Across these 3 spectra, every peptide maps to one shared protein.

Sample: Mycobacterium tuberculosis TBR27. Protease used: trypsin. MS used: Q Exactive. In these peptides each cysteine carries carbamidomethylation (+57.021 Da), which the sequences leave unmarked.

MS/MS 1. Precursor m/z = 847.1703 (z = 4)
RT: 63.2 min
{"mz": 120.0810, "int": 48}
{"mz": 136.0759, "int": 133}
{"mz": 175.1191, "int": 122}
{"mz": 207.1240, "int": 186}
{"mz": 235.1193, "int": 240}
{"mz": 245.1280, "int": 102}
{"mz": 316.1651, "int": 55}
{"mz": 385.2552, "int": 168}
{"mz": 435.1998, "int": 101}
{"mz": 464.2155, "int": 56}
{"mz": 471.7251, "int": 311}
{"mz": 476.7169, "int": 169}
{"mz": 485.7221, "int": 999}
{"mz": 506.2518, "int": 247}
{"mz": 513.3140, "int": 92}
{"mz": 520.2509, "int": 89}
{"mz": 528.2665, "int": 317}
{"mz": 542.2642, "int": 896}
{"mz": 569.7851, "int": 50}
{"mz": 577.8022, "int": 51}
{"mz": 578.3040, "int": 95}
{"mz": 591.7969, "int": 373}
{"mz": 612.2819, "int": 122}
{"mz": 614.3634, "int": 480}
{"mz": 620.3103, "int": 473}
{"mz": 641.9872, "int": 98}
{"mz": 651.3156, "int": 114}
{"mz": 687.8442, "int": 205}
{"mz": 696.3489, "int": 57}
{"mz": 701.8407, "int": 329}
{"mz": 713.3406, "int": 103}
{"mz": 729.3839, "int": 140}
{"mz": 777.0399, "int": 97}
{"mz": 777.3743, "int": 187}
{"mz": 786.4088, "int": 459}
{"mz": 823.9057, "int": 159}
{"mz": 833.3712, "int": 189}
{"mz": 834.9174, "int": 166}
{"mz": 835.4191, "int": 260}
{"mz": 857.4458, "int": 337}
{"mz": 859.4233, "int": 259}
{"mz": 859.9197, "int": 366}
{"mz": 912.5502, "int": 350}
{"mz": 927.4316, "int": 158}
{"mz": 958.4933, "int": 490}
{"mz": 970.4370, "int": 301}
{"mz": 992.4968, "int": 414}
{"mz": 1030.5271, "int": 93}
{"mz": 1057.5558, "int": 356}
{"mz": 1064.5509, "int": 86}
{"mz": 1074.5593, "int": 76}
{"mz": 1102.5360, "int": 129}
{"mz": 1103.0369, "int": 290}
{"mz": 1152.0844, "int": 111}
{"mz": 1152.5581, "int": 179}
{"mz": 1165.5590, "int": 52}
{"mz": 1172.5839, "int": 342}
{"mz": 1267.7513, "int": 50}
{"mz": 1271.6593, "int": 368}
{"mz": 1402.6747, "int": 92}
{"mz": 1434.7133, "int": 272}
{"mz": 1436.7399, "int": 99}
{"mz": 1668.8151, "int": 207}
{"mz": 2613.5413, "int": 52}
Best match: TPDSRFEHLVGYPFAPHYVDVTAGDTQPLR (firm, 99%)
Peak assignments: 485.7221 (b8++); 542.2642 (b9++); 958.4933 (y9+); 614.3634 (y5+); 620.3103 (b11++); 786.4088 (y7+); 992.4968 (y18++); 591.7969 (b10++); 1271.6593 (y12+); 859.9197 (b15++ isotope); 1057.5558 (y10+); 1172.5839 (y11+); 857.4458 (y8+); 701.8407 (b12++); 970.4370 (b8+); 1103.0369 (y20++ isotope); 1434.7133 (y13+); 835.4191 (y15++ isotope); 859.4233 (b15++); 235.1193 (int PH); 1668.8151 (y15+); 833.3712 (b7+); 777.3743 (b20+++ isotope); 207.1240 (int PH-CO); 476.7169 (b8-H2O++); 385.2552 (y3+); 834.9174 (y15++); 823.9057 (b14++); 729.3839 (y6+); 136.0759 (immonium Y); 1102.5360 (y20++); 175.1191 (y1+); 612.2819 (int PHYVD); 651.3156 (b17+++); 1152.0844 (y21++); 713.3406 (int PFAPHY); 245.1280 (int PF); 777.0399 (b20+++); 513.3140 (y4+); 1402.6747 (b12+); 520.2509 (int SRFE); 316.1651 (int PFA); 1165.5590 (b10-NH3+); 120.0810 (immonium F)

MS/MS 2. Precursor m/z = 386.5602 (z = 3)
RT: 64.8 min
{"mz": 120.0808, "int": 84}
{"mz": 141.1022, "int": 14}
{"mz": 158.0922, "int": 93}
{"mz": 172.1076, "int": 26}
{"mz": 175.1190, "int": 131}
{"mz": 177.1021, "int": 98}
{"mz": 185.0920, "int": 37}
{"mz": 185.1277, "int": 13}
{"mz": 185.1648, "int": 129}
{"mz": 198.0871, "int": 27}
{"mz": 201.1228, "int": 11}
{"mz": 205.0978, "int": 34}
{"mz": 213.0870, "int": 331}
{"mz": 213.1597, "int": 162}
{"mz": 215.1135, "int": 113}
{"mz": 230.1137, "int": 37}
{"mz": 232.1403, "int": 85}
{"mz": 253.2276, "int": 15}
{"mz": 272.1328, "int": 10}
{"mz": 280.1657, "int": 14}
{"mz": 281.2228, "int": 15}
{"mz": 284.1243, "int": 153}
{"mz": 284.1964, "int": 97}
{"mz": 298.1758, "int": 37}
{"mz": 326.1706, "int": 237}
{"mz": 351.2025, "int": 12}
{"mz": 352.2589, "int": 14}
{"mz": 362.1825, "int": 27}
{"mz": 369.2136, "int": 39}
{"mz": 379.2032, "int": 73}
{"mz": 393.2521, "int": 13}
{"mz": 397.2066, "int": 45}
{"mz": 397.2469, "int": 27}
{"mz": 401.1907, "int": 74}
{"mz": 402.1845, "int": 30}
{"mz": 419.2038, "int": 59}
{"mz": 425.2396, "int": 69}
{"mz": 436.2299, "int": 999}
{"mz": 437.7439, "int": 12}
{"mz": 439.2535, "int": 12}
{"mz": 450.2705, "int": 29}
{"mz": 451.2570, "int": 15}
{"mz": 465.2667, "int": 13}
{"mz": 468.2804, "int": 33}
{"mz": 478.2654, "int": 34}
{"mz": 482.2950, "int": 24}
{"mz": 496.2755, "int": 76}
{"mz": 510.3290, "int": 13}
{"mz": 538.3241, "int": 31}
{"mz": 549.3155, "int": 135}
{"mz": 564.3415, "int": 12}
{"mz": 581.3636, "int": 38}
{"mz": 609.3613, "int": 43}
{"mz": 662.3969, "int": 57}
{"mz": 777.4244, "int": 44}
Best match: VLAPDLIGFGR (firm, 99%)
Peak assignments: 436.2299 (y4+); 213.0870 (int PD); 326.1706 (int PDL); 213.1597 (b2+); 284.1243 (int APD); 549.3155 (y5+); 175.1190 (y1+); 185.1648 (a2+); 215.1135 (y2-NH3+); 177.1021 (int GF-CO); 284.1964 (b3+); 158.0922 (y1-NH3+); 232.1403 (y2+); 120.0808 (immonium F); 496.2755 (b5+); 419.2038 (y4-NH3+); 662.3969 (y6+); 397.2066 (int LAPD); 777.4244 (y7+); 609.3613 (b6+); 581.3636 (a6+); 185.0920 (int PD-CO); 478.2654 (b5-H2O+); 205.0978 (int GF); 468.2804 (a5+); 362.1825 (y3-NH3+); 185.1277 (int LA); 439.2535 (int PDLI); 437.7439 (y8++)

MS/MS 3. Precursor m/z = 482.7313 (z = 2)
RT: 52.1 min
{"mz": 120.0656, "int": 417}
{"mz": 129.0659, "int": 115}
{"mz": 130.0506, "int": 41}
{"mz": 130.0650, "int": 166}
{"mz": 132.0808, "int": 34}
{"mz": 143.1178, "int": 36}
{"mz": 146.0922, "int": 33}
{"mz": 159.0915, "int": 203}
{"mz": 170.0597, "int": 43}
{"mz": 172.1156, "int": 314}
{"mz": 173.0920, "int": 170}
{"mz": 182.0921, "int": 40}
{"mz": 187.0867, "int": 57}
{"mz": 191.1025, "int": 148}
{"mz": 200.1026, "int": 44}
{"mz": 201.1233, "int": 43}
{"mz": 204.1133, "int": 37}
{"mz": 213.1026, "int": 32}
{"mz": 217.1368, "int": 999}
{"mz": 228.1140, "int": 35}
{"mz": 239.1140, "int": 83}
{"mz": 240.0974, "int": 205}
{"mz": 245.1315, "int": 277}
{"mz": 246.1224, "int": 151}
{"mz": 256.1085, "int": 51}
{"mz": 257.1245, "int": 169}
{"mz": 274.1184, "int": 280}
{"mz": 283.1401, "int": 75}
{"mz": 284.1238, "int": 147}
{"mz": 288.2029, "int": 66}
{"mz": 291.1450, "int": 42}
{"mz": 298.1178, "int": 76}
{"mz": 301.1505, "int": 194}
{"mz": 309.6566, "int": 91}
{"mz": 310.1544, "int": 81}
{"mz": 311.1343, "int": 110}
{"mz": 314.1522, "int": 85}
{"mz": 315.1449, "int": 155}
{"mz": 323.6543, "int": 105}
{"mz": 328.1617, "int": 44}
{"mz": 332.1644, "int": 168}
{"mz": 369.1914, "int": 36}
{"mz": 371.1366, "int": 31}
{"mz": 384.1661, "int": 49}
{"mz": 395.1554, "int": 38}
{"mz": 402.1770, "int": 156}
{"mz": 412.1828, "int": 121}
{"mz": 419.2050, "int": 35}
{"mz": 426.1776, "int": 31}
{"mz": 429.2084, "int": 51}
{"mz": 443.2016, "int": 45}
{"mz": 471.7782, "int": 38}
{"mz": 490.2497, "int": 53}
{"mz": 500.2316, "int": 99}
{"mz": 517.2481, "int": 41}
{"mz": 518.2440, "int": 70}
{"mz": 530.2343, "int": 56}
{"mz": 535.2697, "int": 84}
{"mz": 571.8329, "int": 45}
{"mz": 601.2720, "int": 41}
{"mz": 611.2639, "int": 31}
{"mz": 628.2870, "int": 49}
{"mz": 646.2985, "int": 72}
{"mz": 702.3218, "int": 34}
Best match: MLSWQQAT (firm, 99%)
Peak assignments: 217.1368 (a2+); 120.0656 (y1+); 274.1184 (int SW); 245.1315 (b2+); 159.0915 (immonium W); 301.1505 (y3-H2O+); 173.0920 (y2-H2O+); 257.1245 (int QQ); 332.1644 (b3+); 402.1770 (int SWQ); 315.1449 (int WQ); 246.1224 (int SW-CO); 191.1025 (y2+); 500.2316 (b4-H2O+); 314.1522 (b3-H2O+); 646.2985 (b5+); 518.2440 (b4+); 530.2343 (int SWQQ); 490.2497 (a4+); 256.1085 (int SW-H2O); 429.2084 (y4-H2O+); 628.2870 (b5-H2O+); 384.1661 (int SWQ-H2O); 443.2016 (int WQQ); 328.1617 (int QQA); 200.1026 (int QA); 201.1233 (int LS); 702.3218 (y6-H2O+)

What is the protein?
Haloalkane dehalogenase 1 (dhmA1, P9WMS3).

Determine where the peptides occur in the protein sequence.
TPDSRFEHLVGYPFAPHYVDVTAGDTQPLR (6-35), VLAPDLIGFGR (76-86), MLSWQQAT (293-300).

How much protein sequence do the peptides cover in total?
16%, that is 49 of 300 residues.